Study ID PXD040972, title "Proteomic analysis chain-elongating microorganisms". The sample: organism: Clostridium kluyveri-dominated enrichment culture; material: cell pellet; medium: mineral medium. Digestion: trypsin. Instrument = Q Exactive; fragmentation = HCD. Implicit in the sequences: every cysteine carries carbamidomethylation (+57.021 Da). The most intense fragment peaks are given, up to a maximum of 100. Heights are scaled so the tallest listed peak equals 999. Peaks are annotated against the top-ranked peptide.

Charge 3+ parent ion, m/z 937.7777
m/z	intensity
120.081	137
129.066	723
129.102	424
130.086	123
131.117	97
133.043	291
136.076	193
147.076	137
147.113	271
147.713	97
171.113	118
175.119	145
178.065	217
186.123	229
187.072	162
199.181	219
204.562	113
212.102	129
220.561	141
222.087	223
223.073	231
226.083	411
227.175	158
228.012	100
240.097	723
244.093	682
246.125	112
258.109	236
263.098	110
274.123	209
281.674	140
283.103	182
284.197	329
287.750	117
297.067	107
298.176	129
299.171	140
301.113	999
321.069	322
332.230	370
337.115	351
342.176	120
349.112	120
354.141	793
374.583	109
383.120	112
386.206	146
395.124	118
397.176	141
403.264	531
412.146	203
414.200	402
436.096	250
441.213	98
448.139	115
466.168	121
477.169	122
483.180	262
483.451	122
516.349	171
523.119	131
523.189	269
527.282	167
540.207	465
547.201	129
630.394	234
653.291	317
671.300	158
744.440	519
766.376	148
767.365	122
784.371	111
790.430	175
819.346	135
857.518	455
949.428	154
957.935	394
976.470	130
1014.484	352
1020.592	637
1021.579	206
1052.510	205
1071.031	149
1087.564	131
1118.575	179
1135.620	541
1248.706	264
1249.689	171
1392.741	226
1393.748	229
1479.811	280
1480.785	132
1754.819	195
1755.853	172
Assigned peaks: int. AG (129.066) | y(1)-H2O (129.102) | y(1)-NH3 (130.086) | imm. C(cam) (133.043) | imm. Y (136.076) | y(1) (147.113) | int. GL (171.113) | int. GK (186.123) | int. EG (187.072) | int. LI-CO (199.181) | int. NE-H2O (226.083) | int. LI (227.175) | b(2)-H2O (240.097) | int. NE (244.093) | int. IC-CO (246.125) | b(2) (258.109) | int. IC (274.123) | int. NEG-H2O (283.103) | int. GLI (284.197) | int. NLA (299.171) | int. NEG (301.113) | int. CC (321.069) | y(3) (332.230) | int. LNN (342.176) | b(3)-H2O (354.141) | y(4) (403.264) | int. NEGL (414.200) | int. CCD (436.096) | b(4)-H2O (483.180) | y(5) (516.349) | b(5)-H2O (540.207) | y(6) (630.394) | b(6)-H2O (653.291) | b(6) (671.300) | y(7) (744.440) | b(7)-H2O (766.376) | b(7)-NH3 (767.365) | b(7) (784.371) | y(8) (857.518) | y(17)-NH3^2 (949.428) | y(17)^2 (957.935) | y(18)^2 (1014.484) | y(9) (1020.592) | y(19)^2 (1071.031) | y(10)-NH3 (1118.575) | y(10) (1135.620) | y(11) (1248.706) | y(13) (1392.741) | y(13) isotope (1393.748) | y(16) (1754.819)
Peptide: EQNEGLIICCDSGSIDYLNNLAGKK (0.99)
PTMs: only the fixed ones | Error: -3.6 ppm | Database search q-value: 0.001 | Residues whose order the peaks leave open: E1-Q2, N3-L6, C10-S12, G13-S14, G23-K24